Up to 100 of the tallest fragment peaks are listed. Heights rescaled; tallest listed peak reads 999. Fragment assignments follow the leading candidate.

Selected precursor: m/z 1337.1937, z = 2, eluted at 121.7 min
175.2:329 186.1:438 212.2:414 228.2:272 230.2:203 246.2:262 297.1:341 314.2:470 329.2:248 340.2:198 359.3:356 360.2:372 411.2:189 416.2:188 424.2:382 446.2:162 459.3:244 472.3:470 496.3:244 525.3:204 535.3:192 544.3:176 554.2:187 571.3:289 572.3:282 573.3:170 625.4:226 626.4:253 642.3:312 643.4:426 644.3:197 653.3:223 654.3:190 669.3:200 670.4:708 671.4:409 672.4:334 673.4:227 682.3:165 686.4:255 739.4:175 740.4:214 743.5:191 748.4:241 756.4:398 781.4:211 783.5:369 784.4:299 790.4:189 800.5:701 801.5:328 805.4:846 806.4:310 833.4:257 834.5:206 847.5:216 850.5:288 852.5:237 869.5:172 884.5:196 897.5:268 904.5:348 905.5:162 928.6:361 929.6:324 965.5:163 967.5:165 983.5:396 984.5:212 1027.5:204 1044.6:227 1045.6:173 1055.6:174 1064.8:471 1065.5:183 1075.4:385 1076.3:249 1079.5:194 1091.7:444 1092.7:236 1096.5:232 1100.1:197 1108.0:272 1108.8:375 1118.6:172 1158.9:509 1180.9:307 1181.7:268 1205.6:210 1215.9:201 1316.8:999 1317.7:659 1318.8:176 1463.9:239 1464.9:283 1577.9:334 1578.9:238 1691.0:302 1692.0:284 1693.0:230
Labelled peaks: y1+ at 175.2; b2+ at 186.1; y2+ at 246.2; b3-NH3+ at 297.1; b3+ at 314.2; y3+ at 359.3; b4+ at 411.2; y4+ at 472.3; b5+ at 525.3; y7+ at 743.5; y8+ at 800.5; y8+ iso1 at 801.5; b8+ at 884.5; y9+ at 928.6; b9-H2O+ at 965.5; b9+ at 983.5; b9+ iso1 at 984.5; y19++ at 1075.4; b10-NH3+ at 1079.5; y10+ at 1091.7; y10+ iso1 at 1092.7; b10+ at 1096.5; y21++ at 1180.9; y12+ at 1316.8; y12+ iso1 at 1317.7; y13+ at 1463.9; y14+ at 1577.9; y14+ iso1 at 1578.9; y15+ at 1691.0; y15+ iso1 at 1692.0
Proposed peptide: GQQPNPDFVLNFPQYQGASILLAR
Confidence in the match: secure
Monoisotopic mass: 2672.3711 Da; Error: +0.7 ppm; Intensity explained: 36%; Bonds covered: 17 of 23; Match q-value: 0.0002; Observed mass: 2672.373 Da; Stretches of unproven order: G1-Q2, P6-F8, P13-Q14, A18-I20

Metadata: Proteins were cut into peptides with trypsin. Data were collected with HCD fragmentation on Orbitrap Fusion. Fragments were measured at unit resolution, so match them within 0.5 m/z.